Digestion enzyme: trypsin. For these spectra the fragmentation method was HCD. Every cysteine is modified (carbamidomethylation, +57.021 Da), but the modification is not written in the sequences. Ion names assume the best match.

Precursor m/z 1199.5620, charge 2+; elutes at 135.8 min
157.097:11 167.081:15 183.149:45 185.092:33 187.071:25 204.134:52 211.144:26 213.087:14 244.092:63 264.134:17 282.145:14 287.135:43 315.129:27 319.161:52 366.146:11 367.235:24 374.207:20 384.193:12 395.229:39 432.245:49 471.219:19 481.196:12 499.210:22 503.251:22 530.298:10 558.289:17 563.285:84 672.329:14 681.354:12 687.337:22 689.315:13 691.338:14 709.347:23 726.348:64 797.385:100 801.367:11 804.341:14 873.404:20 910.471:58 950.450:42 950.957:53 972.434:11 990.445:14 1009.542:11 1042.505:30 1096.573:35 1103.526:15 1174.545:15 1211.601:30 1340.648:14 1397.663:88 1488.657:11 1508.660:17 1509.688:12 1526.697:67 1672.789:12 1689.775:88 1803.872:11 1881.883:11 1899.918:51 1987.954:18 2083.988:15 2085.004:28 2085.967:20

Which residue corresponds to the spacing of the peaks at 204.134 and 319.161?
Between the peaks lies a gap of 115.027, matching aspartate (D), for which the residue mass is 115.027.

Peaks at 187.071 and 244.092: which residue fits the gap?
Observed difference: 57.021. Matching residue: glycine (G). Residue mass: 57.021.

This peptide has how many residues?
The peptide has 23 residues.

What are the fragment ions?
m/z 204.13: y2 +GK
m/z 319.16: y3 +D
m/z 432.25: y4 +L
m/z 563.29: y5 +M
m/z 726.35: y6 +Y
m/z 797.39: y7 +A
m/z 910.47: y8 +I
m/z 1009.54: y9 +V
m/z 1096.57: y10 +S
m/z 1211.60: y11 +D
m/z 1340.65: y12 +E
m/z 1397.66: y13 +G
m/z 1526.70: y14 +E
m/z 1689.78: y15 +Y
m/z 1899.92: y17 +PI
m/z 950.45: y17(2+)
m/z 2083.99: y19 +PS
m/z 1042.51: y19(2+)
m/z 187.07: b2 +GE
m/z 244.09: b3 +G
m/z 315.13: b4 +A
m/z 499.21: b6 +PS
m/z 709.35: b8 +PI
m/z 1488.66: b15
m/z 1672.79: b17 +IA
m/z 1509.69: y14-17
m/z 1881.88: y17-18
m/z 481.20: b6-18
m/z 691.34: b8-18
m/z 287.14: a4
m/z 471.22: a6
m/z 681.35: a8
m/z 157.10: int PS-28
m/z 167.08: int PS-18
m/z 183.15: int PI-28
m/z 185.09: int PS
m/z 211.14: int PI
m/z 264.13: int PSP-18
m/z 282.15: int PSP
m/z 366.15: int AYM
m/z 374.21: int PIY
m/z 395.23: int PSPI
m/z 503.25: int PIYE
m/z 558.29: int PSPIY
m/z 687.34: int PSPIYE
m/z 689.32: int PIYEGE
m/z 950.96: y17(2+) iso1
m/z 2085.00: y19 iso1

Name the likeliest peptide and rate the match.
GEGAPSPIYEGEDSVIAYMLDGK (confidence 0.99)

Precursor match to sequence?
Theoretical m/z 1199.5596; mass error +2.0 ppm.